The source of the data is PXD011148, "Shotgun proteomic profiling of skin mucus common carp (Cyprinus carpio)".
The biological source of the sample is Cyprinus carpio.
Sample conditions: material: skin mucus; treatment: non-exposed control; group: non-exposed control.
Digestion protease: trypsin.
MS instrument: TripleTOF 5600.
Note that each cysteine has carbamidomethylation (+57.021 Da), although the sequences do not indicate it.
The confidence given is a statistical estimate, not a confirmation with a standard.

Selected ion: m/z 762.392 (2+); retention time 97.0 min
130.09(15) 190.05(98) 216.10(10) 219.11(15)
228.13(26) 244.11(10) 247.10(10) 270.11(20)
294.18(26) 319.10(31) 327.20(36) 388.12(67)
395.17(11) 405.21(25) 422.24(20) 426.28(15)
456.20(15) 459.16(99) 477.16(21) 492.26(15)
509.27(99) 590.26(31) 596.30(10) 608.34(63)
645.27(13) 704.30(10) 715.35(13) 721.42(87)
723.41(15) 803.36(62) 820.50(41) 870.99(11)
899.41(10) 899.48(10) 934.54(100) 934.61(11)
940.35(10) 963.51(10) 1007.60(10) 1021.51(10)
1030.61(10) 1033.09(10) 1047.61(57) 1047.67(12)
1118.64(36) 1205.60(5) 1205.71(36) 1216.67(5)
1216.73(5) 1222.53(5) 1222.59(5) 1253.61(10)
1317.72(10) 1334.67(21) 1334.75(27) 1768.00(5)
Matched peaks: 294.18 (y_2 +FK) | 422.24 (y_3 +Q) | 509.27 (y_4 +S) | 608.34 (y_5 +V) | 721.42 (y_6 +L) | 820.50 (y_7 +V) | 934.54 (y_8 +N) | 1047.61 (y_9 +I) | 1118.64 (y_10 +A) | 1205.71 (y_11 +S) | 1334.75 (y_12 +E) | 190.05 (b_1 +[+42.0106]-M[+15.9949]) | 319.10 (b_2 +E) | 477.16 (b_4 +SA) | 590.26 (b_5 +I) | 704.30 (b_6 +N) | 803.36 (b_7 +V) | 405.21 (y_3-NH3) | 1030.61 (y_9-NH3) | 1317.72 (y_12-NH3) | 388.12 (b_3-H2O) | 459.16 (b_4-H2O) | 899.41 (b_8-NH3) | 228.13 (int(IN)) | 327.20 (int(INV))
Best match: [+42.0106]-M[+15.9949]ESAINVLVSQFK
Certainty: firm
Modified residues: acetylation on the N-terminus and oxidation on M1 | Formula: C67H110N16O22S | Monoisotopic mass: 1522.7701 Da | Share of listed intensity explained: 77% | Cleavages seen: 11 of 12 | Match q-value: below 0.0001 | Order taken from the database: F12-K13